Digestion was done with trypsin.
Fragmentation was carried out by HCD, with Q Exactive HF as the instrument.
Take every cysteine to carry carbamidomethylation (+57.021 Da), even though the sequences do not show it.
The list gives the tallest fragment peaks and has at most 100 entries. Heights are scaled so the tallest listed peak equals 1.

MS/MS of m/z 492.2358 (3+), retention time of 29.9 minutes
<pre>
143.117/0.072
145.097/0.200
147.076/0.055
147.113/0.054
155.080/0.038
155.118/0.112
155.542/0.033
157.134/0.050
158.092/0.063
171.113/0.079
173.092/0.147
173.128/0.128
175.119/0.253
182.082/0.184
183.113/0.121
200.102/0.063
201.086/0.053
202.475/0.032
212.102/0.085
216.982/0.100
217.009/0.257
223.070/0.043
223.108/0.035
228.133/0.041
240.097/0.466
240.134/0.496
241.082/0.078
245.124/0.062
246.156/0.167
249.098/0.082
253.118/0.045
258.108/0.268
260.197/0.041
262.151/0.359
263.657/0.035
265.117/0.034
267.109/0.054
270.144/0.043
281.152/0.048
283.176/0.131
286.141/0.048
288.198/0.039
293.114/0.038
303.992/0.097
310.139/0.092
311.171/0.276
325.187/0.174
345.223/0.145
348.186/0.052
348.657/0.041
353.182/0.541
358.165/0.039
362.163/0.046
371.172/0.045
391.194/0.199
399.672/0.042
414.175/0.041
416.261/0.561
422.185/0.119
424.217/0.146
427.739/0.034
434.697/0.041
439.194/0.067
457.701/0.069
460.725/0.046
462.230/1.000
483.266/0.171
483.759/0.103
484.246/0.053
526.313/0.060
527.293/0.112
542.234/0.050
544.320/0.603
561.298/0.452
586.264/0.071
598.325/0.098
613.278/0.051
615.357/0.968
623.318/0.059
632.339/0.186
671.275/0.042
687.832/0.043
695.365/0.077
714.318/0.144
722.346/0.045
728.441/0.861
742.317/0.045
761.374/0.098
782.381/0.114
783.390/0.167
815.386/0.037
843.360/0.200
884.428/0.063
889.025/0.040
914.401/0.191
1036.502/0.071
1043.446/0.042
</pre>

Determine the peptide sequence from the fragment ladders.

The precursor ion at m/z 492.2358 carries charge 3+, so its neutral mass is 1473.686 Da.

With water plus a proton (19.018) as the starting point, the y ladder from the C-terminus reads:
y1 175.119: +156.101 = R
y2 262.151: +87.032 = S
y3 391.194: +129.043 = E
y4 462.230: +71.036 = A
y5 561.298: +99.068 = V
y6 632.339: +71.041 = A
y7 761.374: +129.035 = E
y9 1036.502: +275.128 = a gap that could be F + Q, or K + M(+15.99)
What remains between the final y ion and the whole peptide (MH+)? 438.19 = a stretch of undetermined residues

b series (read from the N-terminus; start 1.007, a proton):
b2 173.092: +172.085 = a gap that could be A + T
b4 439.194: +266.102 = a gap that could be E + H
b5 586.264: +147.070 = F
b6 714.318: +128.054 = Q
b7 843.360: +129.042 = E
b8 914.401: +71.041 = A

Putting the steps together: <172.085><266.102>FQEAVAESR. This is not a full sequence.

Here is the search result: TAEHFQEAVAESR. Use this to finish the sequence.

The gap of 172.085 is TA, calculated 172.085.
The gap of 266.102 is EH, calculated 266.102.
Calculated mass 1473.685 Da; observed 1473.686 Da.

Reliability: firm
Explained peaks:
145.097: a2
155.080: b2-H2O
158.092: y1-NH3
173.092: b2
175.119: y1
223.108: y4-NH3++
245.124: y2-NH3
262.151: y2
281.152: y5++
348.657: b6-H2O++
391.194: y3
414.175: int(EHF)
422.185: b7++
439.194: b4
457.701: b8++
462.230: y4
542.234: int(EHFQ)
561.298: y5
586.264: b5
632.339: y6
714.318: b6
761.374: y7
843.360: b7
914.401: b8
1036.502: y9